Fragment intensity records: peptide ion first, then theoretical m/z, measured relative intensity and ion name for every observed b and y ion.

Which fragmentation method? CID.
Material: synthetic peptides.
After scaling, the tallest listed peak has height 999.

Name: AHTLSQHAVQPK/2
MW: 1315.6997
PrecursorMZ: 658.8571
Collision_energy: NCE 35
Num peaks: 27
209.103 404 b2
244.166 517 y2
310.151 237 b3
340.198 8 y6 2+
372.224 303 y3
388.196 43 b7 2+
404.227 99 y7 2+
423.235 114 b4
471.293 164 y4
473.249 57 b9 2+
504.285 7 y9 2+
510.267 101 b5
537.278 241 b10 2+
542.330 605 y5
554.809 740 y10 2+
623.339 195 y11 2+
638.326 424 b6
679.389 328 y6
775.385 178 b7
807.447 158 y7
846.422 172 b8
894.479 506 y8
945.490 800 b9
1007.563 476 y9
1073.549 999 b10
1108.611 779 y10
1170.601 17 b11

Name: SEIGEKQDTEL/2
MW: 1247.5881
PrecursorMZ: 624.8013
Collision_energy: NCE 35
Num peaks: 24
217.082 113 b2
261.145 48 y2
330.166 77 b3
362.192 40 y3
367.190 4 y6 2+
387.187 22 b4
444.209 8 b8 2+
460.222 7 y8 2+
477.219 43 y4
494.733 68 b9 2+
516.230 107 b5
516.764 525 y9 2+
559.254 999 b10 2+
581.285 20 y10 2+
605.278 41 y5
644.325 27 b6
733.373 146 y6
772.384 68 b7
862.415 54 y7
887.411 105 b8
919.437 273 y8
988.458 234 b9
1032.521 110 y9
1117.501 104 b10

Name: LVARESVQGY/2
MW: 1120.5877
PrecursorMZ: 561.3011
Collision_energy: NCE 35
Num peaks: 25
182.081 164 y1
213.160 122 b2
239.103 452 y2
284.197 17 b3
285.174 5 b5 2+
328.690 6 b6 2+
367.161 316 y3
378.224 27 b7 2+
419.706 23 y7 2+
440.298 83 b4
442.253 298 b8 2+
455.225 24 y8 2+
466.230 93 y4
470.764 440 b9 2+
504.759 17 y9 2+
553.262 104 y5
569.341 85 b5
656.373 168 b6
682.304 46 y6
755.441 880 b7
838.405 49 y7
883.500 999 b8
909.442 442 y8
940.521 176 b9
1008.511 12 y9

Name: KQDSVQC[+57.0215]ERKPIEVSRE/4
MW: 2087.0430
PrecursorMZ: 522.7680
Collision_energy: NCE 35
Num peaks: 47
148.060 11 y1
196.100 1 y3 2+
230.114 23 b4 2+
245.635 24 y4 2+
257.161 89 b2
279.648 6 b5 2+
304.162 31 y2
310.156 15 y5 2+
343.677 33 b6 2+
371.884 315 y9 3+
372.188 315 b3
391.194 271 y3
415.224 264 y7 2+
420.544 6 b10 3+
423.692 27 b7 2+
452.894 21 b11 3+
459.220 133 b4
468.242 102 y11 3+
479.272 128 y8 2+
490.262 999 y4
490.589 999 b12 3+
510.928 246 y12 3+
533.603 24 b13 3+
557.322 253 y9 2+
558.288 353 b5
566.264 149 b9 2+
566.626 149 b14 3+
572.961 800 y14 3+
595.637 17 b15 3+
619.305 835 y5
621.844 232 y10 2+
630.312 288 b10 2+
653.990 40 y16 3+
678.838 19 b11 2+
686.347 107 b6
701.859 780 y11 2+
732.389 79 y6
735.380 107 b12 2+
765.888 324 y12 2+
815.422 92 y13 2+
829.441 155 y7
846.377 2 b7
849.436 4 b14 2+
858.939 113 y14 2+
957.536 7 y8
975.420 27 b8
1131.521 20 b9

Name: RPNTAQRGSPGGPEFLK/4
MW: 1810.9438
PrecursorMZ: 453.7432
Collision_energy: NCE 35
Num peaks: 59
127.584 1 b2 2+
147.113 51 y1
204.136 4 y3 2+
235.130 16 b4 2+
254.161 212 b2
260.197 18 y2
268.658 4 y4 2+
270.648 231 b5 2+
275.488 4 b7 3+
294.495 2 b8 3+
317.184 840 y5 2+
323.506 26 b9 3+
334.677 18 b6 2+
345.695 352 y6 2+
355.856 28 b10 3+
368.204 20 b3
374.205 17 y7 2+
374.864 228 b11 3+
382.208 26 y11 3+
393.871 324 b12 3+
407.265 81 y3
412.728 29 b7 2+
422.732 278 y8 2+
424.895 24 y12 3+
426.222 113 b13 3+
441.239 50 b8 2+
448.574 3 y13 3+
466.248 9 y9 2+
469.236 195 b14 3+
469.252 195 b4
482.256 18 y14 3+
484.755 325 b9 2+
494.759 10 y10 2+
518.259 243 b15 3+
520.271 293 y15 3+
533.281 11 b10 2+
536.308 73 y4
540.289 10 b5
552.622 117 y16 3+
555.953 209 b16 3+
561.792 413 b11 2+
572.809 36 y11 2+
590.302 999 b12 2+
633.361 405 y5
636.838 941 y12 2+
668.347 1 b6
672.357 72 y13 2+
690.382 116 y6
703.350 87 b14 2+
722.881 7 y14 2+
747.404 90 y7
776.884 169 b15 2+
779.902 1 y15 2+
824.449 1 b7
828.429 1 y16 2+
844.456 18 y8
881.470 1 b8
931.488 1 y9
988.510 1 y10

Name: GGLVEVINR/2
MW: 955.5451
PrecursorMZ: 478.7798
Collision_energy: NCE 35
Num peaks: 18
175.119 29 y1
228.134 230 b3
251.161 2 y4 2+
289.162 236 y2
315.682 1 y5 2+
327.203 332 b4
365.216 88 y6 2+
402.246 412 y3
421.758 104 y7 2+
450.269 11 y8 2+
456.245 240 b5
501.314 373 y4
555.314 319 b6
630.357 999 y5
668.398 221 b7
729.425 258 y6
782.441 48 b8
842.509 3 y7

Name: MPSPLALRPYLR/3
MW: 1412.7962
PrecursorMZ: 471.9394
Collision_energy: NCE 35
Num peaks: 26
175.119 4 y1
226.137 1 y3 2+
229.101 22 b2
274.663 1 y4 2+
288.203 1 y2
316.133 11 b3
352.714 1 y5 2+
409.256 5 y6 2+
413.185 1 b4
433.749 8 b8 2+
444.774 21 y7 2+
451.266 3 y3
482.276 1 b9 2+
501.316 12 y8 2+
548.319 5 y4
549.843 70 y9 2+
563.807 1 b10 2+
593.359 127 y10 2+
597.307 2 b6
620.350 3 b11 2+
641.885 999 y11 2+
704.420 1 y5
710.391 1 b7
817.504 1 y6
866.492 1 b8
888.541 1 y7

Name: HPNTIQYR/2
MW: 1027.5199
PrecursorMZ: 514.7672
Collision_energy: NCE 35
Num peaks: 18
175.119 26 y1
235.119 417 b2
282.150 2 b5 2+
290.166 4 y4 2+
338.182 19 y2
346.180 1 b6 2+
349.162 8 b3
427.711 4 b7 2+
446.238 999 y7 2+
450.210 186 b4
466.241 42 y3
563.294 7 b5
579.325 32 y4
680.373 144 y5
691.352 15 b6
794.416 469 y6
854.416 23 b7
891.468 246 y7

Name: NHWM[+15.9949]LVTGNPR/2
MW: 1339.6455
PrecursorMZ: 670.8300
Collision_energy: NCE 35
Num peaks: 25
252.109 510 b2
272.172 196 y2
322.180 10 y6 2+
386.215 84 y3
399.192 22 b6 2+
438.188 306 b3
443.236 402 y4
452.239 65 y8 2+
478.226 65 b8 2+
535.248 9 b9 2+
544.284 586 y5
545.279 256 y9 2+
583.774 73 b10 2+
585.224 222 b4
613.809 318 y10 2+
643.352 770 y6
698.308 106 b5
756.436 359 y7
797.376 308 b6
898.424 130 b7
903.472 469 y8
955.445 122 b8
1069.488 194 b9
1089.551 999 y9
1166.541 39 b10

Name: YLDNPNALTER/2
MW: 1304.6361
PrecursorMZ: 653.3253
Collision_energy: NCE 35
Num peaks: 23
277.155 186 b2
295.169 1 y5 2+
304.162 61 y2
352.190 3 y6 2+
392.182 144 b3
400.717 80 y7 2+
405.209 353 y3
457.738 34 y8 2+
506.225 257 b4
518.293 265 y4
571.794 68 y10 2+
589.330 121 y5
603.277 20 b5
703.373 85 y6
717.320 23 b6
788.357 48 b7
800.426 999 y7
901.441 94 b8
914.469 293 y8
1002.489 19 b9
1029.496 705 y9
1131.532 18 b10
1142.580 13 y10

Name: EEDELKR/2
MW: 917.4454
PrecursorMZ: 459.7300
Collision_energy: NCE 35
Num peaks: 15
175.119 420 y1
259.092 214 b2
273.174 478 y4 2+
303.214 264 y2
330.687 999 y5 2+
372.674 128 b6 2+
374.119 99 b3
395.209 691 y6 2+
416.298 899 y3
503.162 121 b4
545.341 522 y4
616.246 386 b5
660.367 870 y5
744.341 106 b6
789.410 42 y6